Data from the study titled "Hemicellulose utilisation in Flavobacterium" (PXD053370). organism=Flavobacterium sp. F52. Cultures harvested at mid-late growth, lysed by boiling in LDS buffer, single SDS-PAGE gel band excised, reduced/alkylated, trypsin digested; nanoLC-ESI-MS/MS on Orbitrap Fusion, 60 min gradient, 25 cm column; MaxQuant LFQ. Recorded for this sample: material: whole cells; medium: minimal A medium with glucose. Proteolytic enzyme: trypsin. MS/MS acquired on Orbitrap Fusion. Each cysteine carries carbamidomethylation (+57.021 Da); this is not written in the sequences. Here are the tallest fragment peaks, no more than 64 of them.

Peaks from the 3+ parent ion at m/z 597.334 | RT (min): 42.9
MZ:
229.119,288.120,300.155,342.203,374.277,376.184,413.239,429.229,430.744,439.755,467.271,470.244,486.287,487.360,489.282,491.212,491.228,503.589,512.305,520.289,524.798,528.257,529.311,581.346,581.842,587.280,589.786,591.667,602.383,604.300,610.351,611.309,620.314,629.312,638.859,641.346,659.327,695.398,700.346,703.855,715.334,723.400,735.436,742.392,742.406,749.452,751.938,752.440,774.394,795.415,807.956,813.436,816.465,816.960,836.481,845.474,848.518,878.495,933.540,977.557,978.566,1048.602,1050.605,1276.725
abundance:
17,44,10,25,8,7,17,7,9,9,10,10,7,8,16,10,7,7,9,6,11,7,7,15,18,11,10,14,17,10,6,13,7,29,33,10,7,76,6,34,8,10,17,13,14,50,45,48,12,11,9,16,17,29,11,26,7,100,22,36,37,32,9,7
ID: TGEILDLAVEFDIVKK - confident
Modifications: none
Formula: C82H136N18O26
Bonds covered: 12 of 15
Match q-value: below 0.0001
Protein: Protein RecA (recA, A0A444W2D8)
Location: 273-288
Measured neutral mass: 1788.980 Da
Explained peaks:
- 229.119: internal LD
- 288.120: b3
- 300.155: internal GEI
- 342.203: internal ILD
- 374.277: y3
- 376.184: internal VEF
- 413.239: internal GEIL
- 430.744: y7-H2O^2
- 439.755: y7^2
- 487.360: y4
- 489.282: y8^2
- 491.212: internal VEFD
- 524.798: y9^2
- 581.346: y10^2
- 591.667: p-NH3^3
- 602.383: y5
- 611.309: b6-H2O
- 629.312: b6
- 638.859: y11^2
- 695.398: y12^2
- 742.392: b7
- 749.452: y6
- 751.938: y13^2
- 752.440: y13^2 M+1
- 795.415: b8-H2O
- 807.956: y14-NH3^2
- 813.436: b8
- 816.465: y14^2
- 816.960: y14^2 M+1
- 878.495: y7
- 977.557: y8
- 978.566: y8 M+1
- 1048.602: y9
- 1276.725: y11